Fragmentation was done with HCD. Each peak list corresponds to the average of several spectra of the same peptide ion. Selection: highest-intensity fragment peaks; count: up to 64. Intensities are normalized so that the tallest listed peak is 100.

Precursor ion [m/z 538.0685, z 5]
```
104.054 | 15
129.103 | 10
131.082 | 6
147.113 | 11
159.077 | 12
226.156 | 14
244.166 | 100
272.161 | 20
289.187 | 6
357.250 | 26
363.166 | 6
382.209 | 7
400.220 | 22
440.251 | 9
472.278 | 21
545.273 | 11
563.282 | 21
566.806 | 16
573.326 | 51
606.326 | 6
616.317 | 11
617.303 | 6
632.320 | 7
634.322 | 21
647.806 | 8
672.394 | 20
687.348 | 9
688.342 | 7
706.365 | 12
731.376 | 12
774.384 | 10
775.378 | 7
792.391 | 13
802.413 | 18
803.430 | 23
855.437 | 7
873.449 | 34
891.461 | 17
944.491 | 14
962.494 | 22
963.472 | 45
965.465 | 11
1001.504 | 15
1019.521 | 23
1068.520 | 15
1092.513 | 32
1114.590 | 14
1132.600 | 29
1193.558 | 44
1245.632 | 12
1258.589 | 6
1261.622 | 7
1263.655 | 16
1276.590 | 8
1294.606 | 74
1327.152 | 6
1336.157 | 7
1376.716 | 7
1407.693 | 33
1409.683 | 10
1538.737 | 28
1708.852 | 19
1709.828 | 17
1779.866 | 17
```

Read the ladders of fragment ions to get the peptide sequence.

Precursor neutral mass is 2685.306 Da (m/z 538.0685, charge state 5+).

y ladder, starting at 19.018 for water plus a proton, read from the C-terminus:
y1 147.113: +128.095 = K
y2 244.166: +97.053 = P
y3 357.250: +113.084 = L/I
y4 472.278: +115.028 = D
y5 573.326: +101.048 = T
y6 672.394: +99.068 = V
y7 803.430: +131.036 = M
y? 963.472: +160.042 = maybe C + G; order not shown
y? 1092.513: +129.041 = E
y? 1193.558: +101.045 = T
y? 1294.606: +101.048 = T
y? 1407.693: +113.087 = L/I
Gap between the last y ion and the whole peptide (MH+): 1278.62 = residues left unassigned

Series: b; read from: N-terminus; start: a proton (1.007):
b2 159.077: +158.070 = maybe A + S, or G + T; order not shown
b3 272.161: +113.084 = L/I
b4 400.220: +128.059 = Q
b5 563.282: +163.062 = Y
b6 634.322: +71.040 = A
b8 792.391: +158.069 = maybe A + S, or G + T; order not shown
b9 891.461: +99.070 = V
b10 962.494: +71.033 = A
b11 1019.521: +57.027 = G
b12 1132.600: +113.079 = L/I

Given the precursor mass, the b ion at 1132.600 and the y ion at 1407.693 break bonds that are 147.03 apart: M(+15.99)

So far the sequence reads <gap 158.070>LQYA<gap 158.069>VAGLM(+15.99)LTTE<gap 160.042>MVTDLPK, with masses in place of the unread parts. Read L as L or I.

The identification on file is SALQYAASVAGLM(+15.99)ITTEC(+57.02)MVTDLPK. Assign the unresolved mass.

SA accounts for the 158.070 gap (calc. 158.069).
AS accounts for the 158.069 gap (calc. 158.069).
C(+57.02) accounts for the 160.042 gap (calc. 160.031).
Whole peptide: calculated 2685.306 Da, measured 2685.306.

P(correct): 0.99
Peak annotations: 104.054: Imm-M | 129.103: y1-H2O | 131.082: a2 | 147.113: y1 | 159.077: b2 | 226.156: y2-H2O | 244.166: y2 | 272.161: b3 | 357.250: y3 | 363.166: int QYA | 382.209: b4-H2O | 400.220: b4 | 472.278: y4 | 545.273: b5-H2O | 563.282: b5 | 573.326: y5 | 606.326: a6 | 616.317: b6-H2O | 634.322: b6 | 647.806: y11^2 | 672.394: y6 | 687.348: b7-H2O | 688.342: b7-H2O isotope | 774.384: b8-H2O | 775.378: b8-H2O isotope | 792.391: b8 | 803.430: y7 | 873.449: b9-H2O | 891.461: b9 | 944.491: b10-H2O | 962.494: b10 | 963.472: y8 | 1001.504: b11-H2O | 1019.521: b11 | 1092.513: y9 | 1114.590: b12-H2O | 1132.600: b12 | 1193.558: y10 | 1261.622: b13-H2O | 1276.590: y11-H2O | 1294.606: y11 | 1407.693: y12